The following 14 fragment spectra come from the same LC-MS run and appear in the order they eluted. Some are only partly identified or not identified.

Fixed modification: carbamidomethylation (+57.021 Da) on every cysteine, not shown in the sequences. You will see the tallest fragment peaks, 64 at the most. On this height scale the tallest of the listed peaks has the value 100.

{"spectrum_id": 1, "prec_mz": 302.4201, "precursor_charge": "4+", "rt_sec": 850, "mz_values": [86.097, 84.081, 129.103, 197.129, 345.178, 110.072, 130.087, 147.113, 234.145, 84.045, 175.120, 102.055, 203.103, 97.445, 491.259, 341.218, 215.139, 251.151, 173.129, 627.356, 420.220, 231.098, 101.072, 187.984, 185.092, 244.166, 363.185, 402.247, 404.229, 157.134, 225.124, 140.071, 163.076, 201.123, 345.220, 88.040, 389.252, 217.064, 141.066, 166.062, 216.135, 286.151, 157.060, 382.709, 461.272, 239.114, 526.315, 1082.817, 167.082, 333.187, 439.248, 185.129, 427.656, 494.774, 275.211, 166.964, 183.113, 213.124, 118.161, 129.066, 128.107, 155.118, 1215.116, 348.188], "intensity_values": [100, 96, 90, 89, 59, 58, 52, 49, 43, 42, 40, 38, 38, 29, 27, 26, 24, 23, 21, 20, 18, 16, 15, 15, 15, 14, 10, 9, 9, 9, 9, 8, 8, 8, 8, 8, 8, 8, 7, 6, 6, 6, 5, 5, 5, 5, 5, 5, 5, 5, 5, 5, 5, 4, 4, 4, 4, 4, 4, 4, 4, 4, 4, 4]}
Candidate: VTEIHTHNKK
Estimated confidence: secure, 99%
Calculated monoisotopic mass: 1205.6517 Da; Protein: Tumor necrosis factor alpha-induced protein 8-like protein 3 (Tnfaip8l3, Q3TBL6); Residues: 63-72
What each peak is:
86.097 Imm-L/I
84.081 Imm-K-NH3
129.103 y1-H2O+
110.072 Imm-H
130.087 y1-NH3+
147.113 y1+
84.045 Imm-E-H2O
102.055 Imm-E
173.129 a2+
627.356 y5+
201.123 b2+
389.252 y3+
382.709 y6++
526.315 y4+
439.248 y7++
494.774 y8-H2O++
275.211 y2+
183.113 b2-H2O+

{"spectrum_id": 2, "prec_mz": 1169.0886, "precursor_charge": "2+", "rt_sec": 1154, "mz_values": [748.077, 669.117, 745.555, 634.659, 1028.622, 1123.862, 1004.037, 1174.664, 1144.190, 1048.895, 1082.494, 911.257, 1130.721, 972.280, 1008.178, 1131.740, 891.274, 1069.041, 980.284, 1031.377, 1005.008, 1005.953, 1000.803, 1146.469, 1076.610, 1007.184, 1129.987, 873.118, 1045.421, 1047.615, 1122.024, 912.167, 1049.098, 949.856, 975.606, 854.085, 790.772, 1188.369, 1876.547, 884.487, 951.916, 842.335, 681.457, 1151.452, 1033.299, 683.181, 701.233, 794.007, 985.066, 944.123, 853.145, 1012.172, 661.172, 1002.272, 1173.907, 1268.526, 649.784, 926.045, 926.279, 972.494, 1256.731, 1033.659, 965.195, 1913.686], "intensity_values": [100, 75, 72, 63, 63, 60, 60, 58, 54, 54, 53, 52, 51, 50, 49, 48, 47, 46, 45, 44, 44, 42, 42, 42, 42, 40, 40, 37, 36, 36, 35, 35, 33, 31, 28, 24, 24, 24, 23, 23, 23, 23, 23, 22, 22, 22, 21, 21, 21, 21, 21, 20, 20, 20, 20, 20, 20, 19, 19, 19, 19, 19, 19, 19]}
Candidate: none found

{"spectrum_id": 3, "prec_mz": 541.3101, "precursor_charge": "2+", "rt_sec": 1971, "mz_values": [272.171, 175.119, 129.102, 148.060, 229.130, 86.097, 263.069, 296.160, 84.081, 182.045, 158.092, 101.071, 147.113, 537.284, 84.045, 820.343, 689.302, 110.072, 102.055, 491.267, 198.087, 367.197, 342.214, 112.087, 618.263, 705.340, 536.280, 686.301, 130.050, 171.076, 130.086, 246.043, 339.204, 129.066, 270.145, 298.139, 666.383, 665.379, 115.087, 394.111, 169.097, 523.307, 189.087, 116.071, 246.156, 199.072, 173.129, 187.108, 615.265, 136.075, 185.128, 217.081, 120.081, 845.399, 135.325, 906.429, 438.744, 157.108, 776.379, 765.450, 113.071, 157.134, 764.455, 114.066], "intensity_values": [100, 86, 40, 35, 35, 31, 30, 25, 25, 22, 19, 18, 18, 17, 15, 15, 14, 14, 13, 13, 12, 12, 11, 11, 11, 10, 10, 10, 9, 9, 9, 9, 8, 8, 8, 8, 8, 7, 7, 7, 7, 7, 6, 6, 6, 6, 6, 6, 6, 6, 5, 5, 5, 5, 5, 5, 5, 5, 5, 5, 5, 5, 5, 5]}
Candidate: no confident match

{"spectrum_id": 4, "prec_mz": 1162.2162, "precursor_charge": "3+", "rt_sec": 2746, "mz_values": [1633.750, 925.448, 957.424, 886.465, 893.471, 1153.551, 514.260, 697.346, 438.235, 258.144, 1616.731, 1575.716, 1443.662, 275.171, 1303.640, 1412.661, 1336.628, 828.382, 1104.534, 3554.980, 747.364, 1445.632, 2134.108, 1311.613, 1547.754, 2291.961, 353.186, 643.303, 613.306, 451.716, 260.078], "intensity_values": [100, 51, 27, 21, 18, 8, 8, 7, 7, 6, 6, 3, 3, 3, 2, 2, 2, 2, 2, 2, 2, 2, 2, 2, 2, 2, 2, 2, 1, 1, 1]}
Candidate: unknown

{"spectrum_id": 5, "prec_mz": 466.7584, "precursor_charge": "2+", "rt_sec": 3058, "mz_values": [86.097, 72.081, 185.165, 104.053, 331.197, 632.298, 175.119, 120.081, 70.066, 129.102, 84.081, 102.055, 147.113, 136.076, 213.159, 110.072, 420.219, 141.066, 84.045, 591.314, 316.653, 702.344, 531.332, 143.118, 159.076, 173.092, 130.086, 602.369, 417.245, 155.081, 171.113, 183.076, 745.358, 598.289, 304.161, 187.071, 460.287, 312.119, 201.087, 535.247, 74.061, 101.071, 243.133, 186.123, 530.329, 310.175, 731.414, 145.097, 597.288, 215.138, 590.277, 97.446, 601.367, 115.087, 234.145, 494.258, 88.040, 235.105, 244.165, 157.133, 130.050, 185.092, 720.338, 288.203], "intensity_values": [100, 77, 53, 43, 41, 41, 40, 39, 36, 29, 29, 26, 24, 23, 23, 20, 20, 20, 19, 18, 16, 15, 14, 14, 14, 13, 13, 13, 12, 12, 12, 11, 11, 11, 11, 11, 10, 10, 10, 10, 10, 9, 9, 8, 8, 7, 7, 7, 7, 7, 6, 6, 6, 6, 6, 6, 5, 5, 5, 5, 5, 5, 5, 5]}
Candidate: VLEPYPSK
Estimated confidence: probable, 95%
Calculated monoisotopic mass: 931.5015 Da; Protein: Leucine--tRNA ligase, cytoplasmic (Lars1, Q8BMJ2); Residues: 273-280
What each peak is:
86.097 Imm-L/I
72.081 Imm-V
185.165 a2+
331.197 y3+
70.066 Imm-P
129.102 y1-H2O+
84.081 Imm-K-NH3
102.055 Imm-E
147.113 y1+
136.076 Imm-Y
213.159 b2+
84.045 Imm-E-H2O
591.314 y5+
702.344 y6-H2O+
130.086 y1-NH3+
234.145 y2+
494.258 y4+

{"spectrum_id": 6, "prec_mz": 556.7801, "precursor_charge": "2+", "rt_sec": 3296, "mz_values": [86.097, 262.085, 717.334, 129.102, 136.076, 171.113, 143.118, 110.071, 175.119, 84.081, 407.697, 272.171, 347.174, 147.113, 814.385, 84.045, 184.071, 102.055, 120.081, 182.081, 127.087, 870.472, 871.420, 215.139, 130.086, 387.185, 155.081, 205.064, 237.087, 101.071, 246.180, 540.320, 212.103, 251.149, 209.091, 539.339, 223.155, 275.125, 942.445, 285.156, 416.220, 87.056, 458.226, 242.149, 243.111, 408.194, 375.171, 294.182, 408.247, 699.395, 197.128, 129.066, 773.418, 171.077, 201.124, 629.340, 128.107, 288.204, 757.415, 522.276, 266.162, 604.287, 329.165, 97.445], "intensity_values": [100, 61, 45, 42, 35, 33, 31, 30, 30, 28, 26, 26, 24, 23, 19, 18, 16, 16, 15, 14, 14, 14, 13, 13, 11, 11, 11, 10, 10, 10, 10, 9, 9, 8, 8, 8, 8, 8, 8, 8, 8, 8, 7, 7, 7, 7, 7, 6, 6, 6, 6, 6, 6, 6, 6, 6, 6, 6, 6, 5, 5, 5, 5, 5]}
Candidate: unidentified

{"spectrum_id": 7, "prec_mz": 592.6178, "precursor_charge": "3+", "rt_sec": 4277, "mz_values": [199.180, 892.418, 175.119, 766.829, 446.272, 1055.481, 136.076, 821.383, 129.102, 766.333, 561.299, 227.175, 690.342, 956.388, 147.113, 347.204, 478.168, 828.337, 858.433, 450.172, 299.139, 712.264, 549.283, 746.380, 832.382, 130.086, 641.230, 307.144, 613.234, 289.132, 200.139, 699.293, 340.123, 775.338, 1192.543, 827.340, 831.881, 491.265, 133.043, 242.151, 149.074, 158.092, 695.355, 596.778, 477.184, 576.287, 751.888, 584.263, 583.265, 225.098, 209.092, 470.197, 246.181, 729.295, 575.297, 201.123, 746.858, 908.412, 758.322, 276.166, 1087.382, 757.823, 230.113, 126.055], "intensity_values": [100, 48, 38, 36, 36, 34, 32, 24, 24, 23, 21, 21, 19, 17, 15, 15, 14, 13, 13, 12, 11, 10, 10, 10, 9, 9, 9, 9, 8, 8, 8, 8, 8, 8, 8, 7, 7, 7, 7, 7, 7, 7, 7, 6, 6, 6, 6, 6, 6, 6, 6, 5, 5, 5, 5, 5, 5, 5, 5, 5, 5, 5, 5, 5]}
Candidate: no peptide assigned

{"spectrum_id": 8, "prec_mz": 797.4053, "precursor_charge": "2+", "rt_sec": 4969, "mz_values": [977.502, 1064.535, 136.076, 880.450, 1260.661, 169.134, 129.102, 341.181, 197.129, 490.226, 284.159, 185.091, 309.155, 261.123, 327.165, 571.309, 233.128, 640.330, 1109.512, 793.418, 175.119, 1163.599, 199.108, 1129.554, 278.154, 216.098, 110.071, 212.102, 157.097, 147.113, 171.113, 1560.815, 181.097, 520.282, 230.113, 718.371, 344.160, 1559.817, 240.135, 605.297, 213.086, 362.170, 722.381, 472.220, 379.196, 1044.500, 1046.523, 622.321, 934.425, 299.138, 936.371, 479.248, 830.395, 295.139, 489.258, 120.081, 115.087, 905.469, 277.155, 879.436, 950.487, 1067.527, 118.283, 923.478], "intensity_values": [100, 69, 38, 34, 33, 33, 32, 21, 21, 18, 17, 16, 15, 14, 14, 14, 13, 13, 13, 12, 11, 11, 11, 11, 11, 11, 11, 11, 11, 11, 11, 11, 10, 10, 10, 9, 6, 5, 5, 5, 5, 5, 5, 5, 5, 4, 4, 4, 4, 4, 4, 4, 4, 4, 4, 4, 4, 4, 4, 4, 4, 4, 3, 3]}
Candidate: unassigned

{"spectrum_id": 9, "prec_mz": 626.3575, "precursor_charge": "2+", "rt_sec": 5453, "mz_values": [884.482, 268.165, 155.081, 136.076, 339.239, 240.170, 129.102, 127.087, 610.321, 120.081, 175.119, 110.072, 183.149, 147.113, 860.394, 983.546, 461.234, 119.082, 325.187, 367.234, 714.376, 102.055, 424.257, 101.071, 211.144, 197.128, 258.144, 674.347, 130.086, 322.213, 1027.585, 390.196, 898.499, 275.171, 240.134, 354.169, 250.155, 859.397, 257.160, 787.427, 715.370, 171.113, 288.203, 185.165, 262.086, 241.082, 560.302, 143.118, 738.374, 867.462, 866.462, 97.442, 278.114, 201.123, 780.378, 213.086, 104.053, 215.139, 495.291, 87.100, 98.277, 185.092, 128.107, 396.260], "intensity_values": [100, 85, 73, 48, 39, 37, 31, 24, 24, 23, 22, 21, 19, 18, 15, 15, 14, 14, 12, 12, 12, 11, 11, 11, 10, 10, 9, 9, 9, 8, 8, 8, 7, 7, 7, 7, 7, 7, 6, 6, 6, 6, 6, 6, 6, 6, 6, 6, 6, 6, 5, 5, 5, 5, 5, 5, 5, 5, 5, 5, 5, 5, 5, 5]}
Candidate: GPIVPLNVADQK picked at isotope +1
Estimated confidence: probable, 90%
Calculated monoisotopic mass: 1249.7030 Da
What each peak is:
884.482 y8+
268.165 b3+
155.081 b2+
339.239 a4+
240.170 a3+
129.102 y1-H2O+
127.087 a2+
610.321 int PLNVAD
183.149 int PI-CO
147.113 y1+
983.546 y9+
461.234 y4+
325.187 int PLN
367.234 b4+
424.257 int VPLN
101.071 Imm-Q
211.144 int PI
197.128 int VP
258.144 y2-NH3+
674.347 y6+
130.086 y1-NH3+
390.196 y3+
275.171 y2+
250.155 b3-H2O+
257.160 y2-H2O+
787.427 y7+
171.113 int VA
560.302 y5+
143.118 int VA-CO
867.462 y8-NH3+
495.291 int PLNVA

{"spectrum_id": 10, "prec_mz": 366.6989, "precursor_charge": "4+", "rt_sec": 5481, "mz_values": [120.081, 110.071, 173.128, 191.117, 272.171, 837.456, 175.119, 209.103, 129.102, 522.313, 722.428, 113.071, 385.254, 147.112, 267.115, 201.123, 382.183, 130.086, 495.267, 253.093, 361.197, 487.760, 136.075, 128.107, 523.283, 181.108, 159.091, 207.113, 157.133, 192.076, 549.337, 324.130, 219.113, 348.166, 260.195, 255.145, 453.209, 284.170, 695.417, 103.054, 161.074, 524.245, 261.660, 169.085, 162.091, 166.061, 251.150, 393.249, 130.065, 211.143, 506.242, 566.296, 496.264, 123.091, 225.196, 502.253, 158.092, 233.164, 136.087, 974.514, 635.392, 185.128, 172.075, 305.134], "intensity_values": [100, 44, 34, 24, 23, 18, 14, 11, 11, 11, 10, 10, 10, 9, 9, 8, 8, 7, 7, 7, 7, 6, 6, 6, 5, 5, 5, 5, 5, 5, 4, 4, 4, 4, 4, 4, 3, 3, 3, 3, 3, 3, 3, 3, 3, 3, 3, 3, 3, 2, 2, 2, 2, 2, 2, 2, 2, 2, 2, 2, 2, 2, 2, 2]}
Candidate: AFSIAHDSLHIPR
Estimated confidence: secure, 99%
Calculated monoisotopic mass: 1462.7681 Da; Protein: Calmin (Clmn, Q8C5W0); Residues: 250-262
What each peak is:
120.081 Imm-F
110.071 Imm-H
173.128 int SI-CO
191.117 a2+
272.171 y2+
837.456 y7+
175.119 y1+
209.103 int AH
522.313 y4+
722.428 y6+
385.254 y3+
201.123 int SI
253.093 int HD
487.760 y8++
523.283 y9++
181.108 int AH-CO
157.133 int IA-CO
324.130 int AHD
219.113 b2+
255.145 y2-NH3+
453.209 int HDSL
261.660 y4++
251.150 int LH
211.143 int IP
158.092 y1-NH3+
974.514 y8+
635.392 y5+
185.128 int IA

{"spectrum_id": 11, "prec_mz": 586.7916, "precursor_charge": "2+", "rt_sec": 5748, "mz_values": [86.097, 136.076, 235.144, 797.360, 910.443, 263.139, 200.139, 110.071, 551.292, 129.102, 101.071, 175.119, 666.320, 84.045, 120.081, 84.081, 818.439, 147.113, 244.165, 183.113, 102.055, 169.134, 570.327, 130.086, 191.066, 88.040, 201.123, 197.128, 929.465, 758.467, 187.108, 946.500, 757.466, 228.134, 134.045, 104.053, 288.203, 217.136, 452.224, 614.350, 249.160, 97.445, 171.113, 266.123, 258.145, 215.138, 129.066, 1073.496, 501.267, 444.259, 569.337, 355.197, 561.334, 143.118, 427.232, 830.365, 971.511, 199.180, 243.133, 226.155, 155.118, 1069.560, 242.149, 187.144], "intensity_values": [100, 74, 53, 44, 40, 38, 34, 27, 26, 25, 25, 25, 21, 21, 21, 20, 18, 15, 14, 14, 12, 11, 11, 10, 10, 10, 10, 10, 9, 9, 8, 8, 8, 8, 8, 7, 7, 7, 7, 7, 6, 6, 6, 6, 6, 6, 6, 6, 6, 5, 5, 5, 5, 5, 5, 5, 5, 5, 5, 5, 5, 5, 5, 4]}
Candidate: VYIMDVYNR
Estimated confidence: secure, 99%
Calculated monoisotopic mass: 1171.5696 Da; Protein: Histone deacetylase 11 (Hdac11, Q91WA3); Residues: 198-206
What each peak is:
86.097 Imm-L/I
136.076 Imm-Y
235.144 a2+
797.360 y6+
910.443 y7+
263.139 b2+
551.292 y4+
175.119 y1+
666.320 y5+
88.040 Imm-D
104.053 Imm-M
452.224 y3+

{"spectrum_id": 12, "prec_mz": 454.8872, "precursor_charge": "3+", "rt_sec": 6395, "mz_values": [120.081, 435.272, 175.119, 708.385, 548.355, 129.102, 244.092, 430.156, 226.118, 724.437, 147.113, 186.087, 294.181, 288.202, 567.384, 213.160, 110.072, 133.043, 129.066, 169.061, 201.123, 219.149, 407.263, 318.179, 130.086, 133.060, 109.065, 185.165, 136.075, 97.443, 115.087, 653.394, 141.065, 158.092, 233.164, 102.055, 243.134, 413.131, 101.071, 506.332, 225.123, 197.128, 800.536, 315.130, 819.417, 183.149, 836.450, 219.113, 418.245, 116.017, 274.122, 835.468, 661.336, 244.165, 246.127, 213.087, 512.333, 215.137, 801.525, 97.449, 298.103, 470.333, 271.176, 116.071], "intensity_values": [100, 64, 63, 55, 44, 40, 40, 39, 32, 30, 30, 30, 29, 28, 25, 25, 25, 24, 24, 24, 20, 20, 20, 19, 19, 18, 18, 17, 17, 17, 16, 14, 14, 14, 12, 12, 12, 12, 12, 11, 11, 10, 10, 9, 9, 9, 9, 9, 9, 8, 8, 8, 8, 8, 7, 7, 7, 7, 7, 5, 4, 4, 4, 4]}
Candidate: DQADPQCLFLR
Estimated confidence: secure, 99%
Calculated monoisotopic mass: 1361.6398 Da; Protein: Spectrin beta chain (Sptbn2, Q68FG2); Residues: 1134-1144
What each peak is:
120.081 Imm-F
435.272 y3+
175.119 y1+
708.385 y5+
548.355 y4+
244.092 b2+
430.156 b4+
288.202 y2+
133.043 Imm-C(cam)
158.092 y1-NH3+
413.131 b4-NH3+
101.071 Imm-Q
315.130 b3+
819.417 y6-NH3+
836.450 y6+
418.245 y3-NH3+
298.103 b3-NH3+
271.176 y2-NH3+

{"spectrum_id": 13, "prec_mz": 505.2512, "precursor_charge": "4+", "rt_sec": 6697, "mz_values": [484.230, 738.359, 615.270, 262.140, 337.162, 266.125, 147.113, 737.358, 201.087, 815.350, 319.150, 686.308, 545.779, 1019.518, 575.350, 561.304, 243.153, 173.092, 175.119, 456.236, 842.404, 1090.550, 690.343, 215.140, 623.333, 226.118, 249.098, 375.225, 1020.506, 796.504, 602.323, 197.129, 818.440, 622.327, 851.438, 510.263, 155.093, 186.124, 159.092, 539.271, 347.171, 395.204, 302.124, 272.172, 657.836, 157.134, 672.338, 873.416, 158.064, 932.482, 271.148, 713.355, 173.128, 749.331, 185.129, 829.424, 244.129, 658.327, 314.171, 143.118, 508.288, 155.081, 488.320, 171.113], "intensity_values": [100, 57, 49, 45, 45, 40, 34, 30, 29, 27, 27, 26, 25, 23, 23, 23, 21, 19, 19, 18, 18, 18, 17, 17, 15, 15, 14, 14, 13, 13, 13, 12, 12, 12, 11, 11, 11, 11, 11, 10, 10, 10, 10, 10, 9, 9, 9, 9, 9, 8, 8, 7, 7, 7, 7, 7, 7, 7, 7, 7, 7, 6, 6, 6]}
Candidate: HQAFMAELASNKEWLDK
Estimated confidence: secure, 99%
Calculated monoisotopic mass: 2016.9727 Da; Protein: Spectrin beta chain, non-erythrocytic 1 (Sptbn1, Q62261); Residues: 1316-1332
What each peak is:
484.230 b4+
615.270 b5+
262.140 y2+
337.162 b3+
266.125 b2+
147.113 y1+
201.087 int AE
815.350 b7+
319.150 b3-H2O+
686.308 b6+
545.779 y9++
1019.518 y8+
561.304 y4+
173.092 int AE-CO
456.236 a4+
1090.550 y9+
690.343 y5+
249.098 b2-NH3+
375.225 y3+
602.323 y10++
818.440 y6+
510.263 y8++
159.092 Imm-W
347.171 int QAF
657.836 y11-H2O++
157.134 int LA-CO
672.338 y5-H2O+
932.482 y7+
185.129 int LA
244.129 y2-H2O+
658.327 y11-NH3++
314.171 int AEL

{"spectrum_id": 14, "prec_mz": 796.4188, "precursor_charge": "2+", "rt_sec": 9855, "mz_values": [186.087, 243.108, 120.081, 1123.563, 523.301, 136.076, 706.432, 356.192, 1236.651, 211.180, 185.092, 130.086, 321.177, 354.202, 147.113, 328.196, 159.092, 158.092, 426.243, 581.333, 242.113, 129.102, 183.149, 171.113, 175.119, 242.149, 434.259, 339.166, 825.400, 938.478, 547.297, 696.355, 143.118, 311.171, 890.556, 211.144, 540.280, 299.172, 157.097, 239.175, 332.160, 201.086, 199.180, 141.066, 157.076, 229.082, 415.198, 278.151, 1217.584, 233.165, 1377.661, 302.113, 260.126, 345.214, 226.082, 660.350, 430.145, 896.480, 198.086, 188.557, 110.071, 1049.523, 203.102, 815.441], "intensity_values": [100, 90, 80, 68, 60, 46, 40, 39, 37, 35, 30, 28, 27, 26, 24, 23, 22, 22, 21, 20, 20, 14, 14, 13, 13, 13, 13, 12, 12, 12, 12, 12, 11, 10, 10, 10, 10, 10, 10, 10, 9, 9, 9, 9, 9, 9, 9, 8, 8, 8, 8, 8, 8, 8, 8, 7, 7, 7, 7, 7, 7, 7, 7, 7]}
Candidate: NAGLLGQLEDFISSK
Estimated confidence: secure, 99%
Calculated monoisotopic mass: 1590.8253 Da; Protein: Kinase non-catalytic C-lobe domain-containing protein 1 (Kndc1, Q0KK55); Residues: 1331-1345
What each peak is:
186.087 b2+
243.108 b3+
120.081 Imm-F
1123.563 y10+
356.192 b4+
1236.651 y11+
130.086 y1-NH3+
321.177 y3+
147.113 y1+
328.196 a4+
158.092 a2+
581.333 y5+
129.102 y1-H2O+
171.113 int GL
242.149 int QL
434.259 y4+
339.166 b4-NH3+
825.400 y7+
938.478 y8+
696.355 y6+
143.118 int GL-CO
299.172 int LGQ
226.082 b3-NH3+
896.480 b9+
1049.523 y9-NH3+

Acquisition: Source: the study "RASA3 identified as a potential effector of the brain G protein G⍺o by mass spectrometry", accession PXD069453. Source species: Mus musculus. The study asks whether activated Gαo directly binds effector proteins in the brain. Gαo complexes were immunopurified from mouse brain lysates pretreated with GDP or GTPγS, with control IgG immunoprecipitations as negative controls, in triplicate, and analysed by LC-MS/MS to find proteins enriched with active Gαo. Experimental condition: material: whole brain lysate immunoprecipitate; treatment: anti-Gαo IP, GTPγS; dose: 100 µM nucleotide; extract: gel plug in-gel tryptic digest. The digestion used trypsin. Instrument: Q Exactive Plus (fragmentation by HCD).